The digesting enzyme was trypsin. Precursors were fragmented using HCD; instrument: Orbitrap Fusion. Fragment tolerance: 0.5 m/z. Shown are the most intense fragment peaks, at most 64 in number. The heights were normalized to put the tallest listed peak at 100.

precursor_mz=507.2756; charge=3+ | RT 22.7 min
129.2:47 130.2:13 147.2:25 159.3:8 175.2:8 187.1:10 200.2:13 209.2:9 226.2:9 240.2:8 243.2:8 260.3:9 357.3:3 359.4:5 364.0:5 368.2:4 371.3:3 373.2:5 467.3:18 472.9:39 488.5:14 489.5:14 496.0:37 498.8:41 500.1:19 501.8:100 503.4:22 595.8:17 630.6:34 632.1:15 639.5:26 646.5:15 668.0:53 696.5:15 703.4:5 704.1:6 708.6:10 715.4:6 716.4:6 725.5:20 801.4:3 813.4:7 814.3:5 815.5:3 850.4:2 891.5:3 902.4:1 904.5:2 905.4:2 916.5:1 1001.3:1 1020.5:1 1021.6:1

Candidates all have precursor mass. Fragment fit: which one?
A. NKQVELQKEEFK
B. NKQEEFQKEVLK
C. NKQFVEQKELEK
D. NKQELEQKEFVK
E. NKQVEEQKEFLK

B fits best. Number of matched b and y ions: 5 for A, 15 for B, 8 for C, 7 for D and 8 for E.

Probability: 99%
Fragment assignments:
147.2 → y1+
260.3 → y2+
359.4 → y3+
488.5 → y4+
373.2 → y6++
891.5 → y7+
639.5 → y10++
703.4 → y11++
371.3 → b3+
500.1 → b4+
904.5 → b7+
129.2 → y1-H2O+
364.0 → y6-H2O++
226.2 → b2-NH3+
630.6 → y10-H2O++ or b10++